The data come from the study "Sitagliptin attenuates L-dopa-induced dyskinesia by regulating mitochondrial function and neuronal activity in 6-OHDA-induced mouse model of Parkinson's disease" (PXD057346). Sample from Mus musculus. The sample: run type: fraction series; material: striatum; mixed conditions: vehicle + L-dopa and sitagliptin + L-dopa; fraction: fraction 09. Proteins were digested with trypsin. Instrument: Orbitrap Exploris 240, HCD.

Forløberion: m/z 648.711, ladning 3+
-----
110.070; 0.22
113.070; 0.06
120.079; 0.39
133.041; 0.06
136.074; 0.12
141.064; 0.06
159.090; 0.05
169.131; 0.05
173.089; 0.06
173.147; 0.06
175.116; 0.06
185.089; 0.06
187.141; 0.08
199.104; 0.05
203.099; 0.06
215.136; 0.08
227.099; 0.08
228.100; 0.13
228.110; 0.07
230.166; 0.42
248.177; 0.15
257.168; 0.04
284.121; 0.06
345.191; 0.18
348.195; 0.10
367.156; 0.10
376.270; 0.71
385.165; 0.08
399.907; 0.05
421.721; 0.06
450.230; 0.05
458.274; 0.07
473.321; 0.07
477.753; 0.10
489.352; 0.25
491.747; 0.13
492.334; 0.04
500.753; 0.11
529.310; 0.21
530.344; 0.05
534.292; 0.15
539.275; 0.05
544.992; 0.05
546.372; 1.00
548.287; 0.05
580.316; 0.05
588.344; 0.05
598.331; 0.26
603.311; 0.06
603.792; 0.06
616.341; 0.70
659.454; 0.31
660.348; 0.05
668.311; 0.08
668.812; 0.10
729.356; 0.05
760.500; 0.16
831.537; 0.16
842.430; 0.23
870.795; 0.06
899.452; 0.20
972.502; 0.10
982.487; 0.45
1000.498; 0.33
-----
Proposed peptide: (+229.16)-N(+0.98)LASPEGTLATLGLK(+229.16)
Assignment confidence: firm
Modifications: a TMT 6/10/11-plex tag on the N-terminus, deamidation on N1 and a TMT 6/10/11-plex tag on K15 | Formula: C81[13C]8H152N18[15N]2O27 | Theoretical neutral mass: 1943.1345 Da | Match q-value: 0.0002 | From protein: DmX-like protein 2 (Dmxl2, Q8BPN8) | Organism: Mus musculus | Measured neutral mass: 1943.111 Da | Residues the ladder does not order: P5-E6
Matched peaks:
y3+ 546.372
y1+ 376.270
b4+ 616.341
b8-H2O+ 982.487
tag ion 230.166
b8+ 1000.498
y4+ 659.454
b4-H2O+ 598.331
y2+ 489.352
b6+ 842.430
b3+ 529.310
b7+ 899.452
b1+ 345.191
y6+ 831.537
y5+ 760.500
a8+ 972.502
int TL 215.136
int TL-CO 187.141
int PE 227.099
int ASPE 385.165
b2+ 458.274
int AT 173.089
int PEG 284.121
int SP 185.089
a4+ 588.344
int PE-CO 199.104